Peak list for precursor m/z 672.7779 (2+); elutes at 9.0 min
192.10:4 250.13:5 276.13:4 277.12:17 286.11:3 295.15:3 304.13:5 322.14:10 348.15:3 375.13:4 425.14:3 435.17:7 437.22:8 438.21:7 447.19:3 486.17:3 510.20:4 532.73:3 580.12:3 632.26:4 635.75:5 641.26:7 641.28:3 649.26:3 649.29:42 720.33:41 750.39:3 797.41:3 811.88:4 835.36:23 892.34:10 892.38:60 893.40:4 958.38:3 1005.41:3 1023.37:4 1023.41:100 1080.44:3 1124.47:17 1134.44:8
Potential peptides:
  [Carbamidomethyl]-YTMGDAPDFDR	0.85
Modified residues: carbamidomethylation on the N-terminus
Chemical formula: C57H81N15O21S
Monoisotopic mass: 1343.5452 Da
Precursor mass error: -2.9 ppm
Share of listed intensity explained: 70%
Measured neutral mass: 1343.541 Da
Residues whose order the peaks leave open: P7-R11
Assignments: 1023.41 = y9+; 892.38 = y8+; 649.29 = y5+; 720.33 = y6+; 835.36 = y7+; 1124.47 = y10+; 322.14 = b2+; 435.17 = b3-H2O+; 304.13 = b2-H2O+; 510.20 = b4+; 632.26 = y5-NH3+; 1005.41 = y9-H2O+

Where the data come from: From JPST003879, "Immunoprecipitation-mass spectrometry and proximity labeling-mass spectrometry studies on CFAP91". Source species: Mus musculus. The sample: method: nanoLC-MS/MS, timsTOF Pro. The sample was digested using trypsin.